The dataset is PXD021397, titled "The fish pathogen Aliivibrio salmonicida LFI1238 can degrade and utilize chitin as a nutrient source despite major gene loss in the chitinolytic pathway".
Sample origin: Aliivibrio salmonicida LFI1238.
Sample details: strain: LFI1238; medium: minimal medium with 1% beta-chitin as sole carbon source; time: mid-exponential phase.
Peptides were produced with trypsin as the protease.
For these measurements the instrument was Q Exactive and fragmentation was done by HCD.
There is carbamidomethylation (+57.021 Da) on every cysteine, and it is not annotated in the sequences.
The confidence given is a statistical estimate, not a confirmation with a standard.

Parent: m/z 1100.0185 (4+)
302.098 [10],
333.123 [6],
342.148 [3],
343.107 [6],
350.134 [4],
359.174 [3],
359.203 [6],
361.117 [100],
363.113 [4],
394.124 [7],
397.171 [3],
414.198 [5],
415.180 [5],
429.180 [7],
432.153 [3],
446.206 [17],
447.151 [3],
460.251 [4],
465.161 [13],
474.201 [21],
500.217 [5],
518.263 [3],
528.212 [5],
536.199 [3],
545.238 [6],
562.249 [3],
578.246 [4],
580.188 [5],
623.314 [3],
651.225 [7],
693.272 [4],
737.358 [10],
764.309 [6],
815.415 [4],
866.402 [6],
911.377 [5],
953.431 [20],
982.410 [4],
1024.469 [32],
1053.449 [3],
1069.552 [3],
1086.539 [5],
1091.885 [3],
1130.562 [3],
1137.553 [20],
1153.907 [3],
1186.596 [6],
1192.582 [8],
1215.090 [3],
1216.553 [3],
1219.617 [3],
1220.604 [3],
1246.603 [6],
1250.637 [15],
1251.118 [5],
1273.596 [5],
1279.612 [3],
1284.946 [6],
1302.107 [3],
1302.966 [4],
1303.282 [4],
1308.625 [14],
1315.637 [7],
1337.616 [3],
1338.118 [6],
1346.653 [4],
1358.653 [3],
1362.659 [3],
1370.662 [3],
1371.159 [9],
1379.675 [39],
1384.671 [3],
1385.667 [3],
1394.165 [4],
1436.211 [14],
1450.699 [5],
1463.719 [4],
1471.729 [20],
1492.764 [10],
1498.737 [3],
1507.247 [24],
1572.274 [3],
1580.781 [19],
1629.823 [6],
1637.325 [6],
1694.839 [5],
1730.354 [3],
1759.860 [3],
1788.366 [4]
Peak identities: 359.203 [y3 +SPR] | 460.251 [y4 +T] | 623.314 [y5 +Y] | 737.358 [y6 +N] | 866.402 [y7 +E] | 953.431 [y8 +S] | 1024.469 [y9 +A] | 1137.553 [y10 +I] | 1250.637 [y11 +L] | 1379.675 [y12 +E] | 1492.764 [y13 +I] | 1629.823 [y14 +H] | 815.415 [y14++] | 1086.539 [y18++] | 1186.596 [y20++ +TV] | 1251.118 [y21++ +E] | 1315.637 [y22++ +E] | 1436.211 [y24++ +IQ] | 1471.729 [y25++ +A] | 1507.247 [y26++ +A] | 1580.781 [y27++ +F] | 1637.325 [y28++ +L] | 1091.885 [y28+++] | 1694.839 [y29++ +D] | 1730.354 [y30++ +A] | 1153.907 [y30+++] | 1246.603 [y32+++ +YD] | 1284.946 [y33+++ +D] | 1308.625 [y34+++ +A] | 361.117 [b3 +DMN] | 474.201 [b4 +I] | 545.238 [b5 +A] | 1362.659 [y12-NH3] | 1370.662 [y23-H2O++] | 1371.159 [y23-NH3++] | 1498.737 [y26-NH3++] | 1572.274 [y27-NH3++] | 343.107 [b3-H2O] | 528.212 [b5-NH3] | 333.123 [a3] | 446.206 [a4] | 302.098 [internal DAD] | 350.134 [internal ADY] | 359.174 [internal MNI] | 394.124 [internal DYD] | 414.198 [internal NIAD] | 415.180 [internal DADL] | 465.161 [internal ADYD]
Ranked matches:
- DMNIADYDADLFAAIQEETVRQEEHIELIASENYTSPR	confident, 99%
Chemical formula: C189H290N50O69S; Matched intensity: 77%; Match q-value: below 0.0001; Protein's organism: Aliivibrio salmonicida; Precursor neutral mass: 4396.045 Da